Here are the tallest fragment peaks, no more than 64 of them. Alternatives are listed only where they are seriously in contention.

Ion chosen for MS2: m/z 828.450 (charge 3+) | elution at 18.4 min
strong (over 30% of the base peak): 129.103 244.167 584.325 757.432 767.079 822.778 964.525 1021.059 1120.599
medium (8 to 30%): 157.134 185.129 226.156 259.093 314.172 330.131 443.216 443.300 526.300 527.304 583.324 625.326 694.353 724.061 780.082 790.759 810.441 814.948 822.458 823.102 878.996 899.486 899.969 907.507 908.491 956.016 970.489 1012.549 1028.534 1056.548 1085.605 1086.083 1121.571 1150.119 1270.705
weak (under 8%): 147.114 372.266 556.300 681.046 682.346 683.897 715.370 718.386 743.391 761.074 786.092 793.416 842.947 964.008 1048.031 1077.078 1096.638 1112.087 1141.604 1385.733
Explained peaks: y1 at 147.114, y2 at 244.167, y3 at 372.266, y4 at 443.300, y10 at 1096.638, y13++ at 683.897, y14++ at 757.432, y15++ at 814.948, y16++ at 878.996, y17++ at 907.507, y18++ at 964.525, y19++ at 1021.059, y20+++ at 724.061, y21++ at 1150.119, y21+++ at 767.079, y22+++ at 790.759, b2 at 185.129, b3 at 314.172, b4 at 443.216, b5 at 556.300, b9 at 970.489, b13++ at 694.353, b17++ at 899.486, b20++ at 1056.548, b21++ at 1120.599, y1-H2O at 129.103, y2-H2O at 226.156, y18-NH3++ at 956.016, y19-NH3++ at 1012.549, y20-NH3++ at 1077.078, y21-NH3++ at 1141.604, b20-NH3++ at 1048.031, b21-NH3++ at 1112.087, a2 at 157.134, precursor-H2O+++ at 822.458, precursor-NH3+++ at 822.778, int. EE at 259.093, int. AEE at 330.131
Potential peptides:
* LAEELNGKDFGGRPLTVNEAKPK (very strong, 99%)
Monoisotopic mass: 2482.3180 Da | Bonds covered: 16 of 22 | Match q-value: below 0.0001 | Protein match: RNA recognition motif. (A.k.a. RRM, RBD, or RNP domain) (DEACI_0018, A0A8S0XA02) | Organism: Acididesulfobacillus acetoxydans | Observed mass: 2482.328 Da

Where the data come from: organism=Acididesulfobacillus acetoxydans. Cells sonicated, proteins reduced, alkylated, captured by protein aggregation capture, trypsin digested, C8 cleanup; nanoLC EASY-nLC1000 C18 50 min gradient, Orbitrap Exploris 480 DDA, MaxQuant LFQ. Sample details: strain: DSM 29876; material: cells; medium: anoxic basal medium with glycerol and yeast extract; time: mid-exponential phase; treatment: sulfate as electron acceptor (20 mM sulfate). The enzyme used for digestion was trypsin. Mass spectrometer Orbitrap Exploris 480, fragmentation HCD.